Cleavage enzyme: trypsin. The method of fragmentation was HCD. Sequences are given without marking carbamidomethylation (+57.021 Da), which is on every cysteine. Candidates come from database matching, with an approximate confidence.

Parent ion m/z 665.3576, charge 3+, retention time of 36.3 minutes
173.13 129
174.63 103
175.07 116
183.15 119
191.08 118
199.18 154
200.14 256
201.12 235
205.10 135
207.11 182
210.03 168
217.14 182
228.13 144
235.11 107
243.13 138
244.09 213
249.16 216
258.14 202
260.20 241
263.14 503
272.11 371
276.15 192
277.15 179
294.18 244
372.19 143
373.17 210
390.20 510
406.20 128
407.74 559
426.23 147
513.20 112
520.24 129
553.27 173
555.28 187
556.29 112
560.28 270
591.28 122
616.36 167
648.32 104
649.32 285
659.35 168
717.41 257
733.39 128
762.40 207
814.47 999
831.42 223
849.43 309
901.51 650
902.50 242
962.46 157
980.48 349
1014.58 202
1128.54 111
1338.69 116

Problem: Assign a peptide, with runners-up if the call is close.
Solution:
* DKIEYISMLSPTINEIK (0.99)

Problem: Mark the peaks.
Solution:
260.20  y(2)
406.20  int. IEY
407.74  y(7)++
426.23  int. PTIN
555.28  int. PTINE
616.36  y(5)
649.32  b(5)
659.35  p-H2O+++
717.41  y(6)
762.40  b(6)
814.47  y(7)
831.42  b(7)-H2O
849.43  b(7)
901.51  y(8)
962.46  b(8)-H2O
980.48  b(8)
1014.58  y(9)

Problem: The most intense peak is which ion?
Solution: m/z 814.47: y(7), the last 7 residues (PTINEIK), charge 1+.

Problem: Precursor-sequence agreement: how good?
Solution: Referenced to the computed m/z of 665.3553, the error is +3.4 ppm.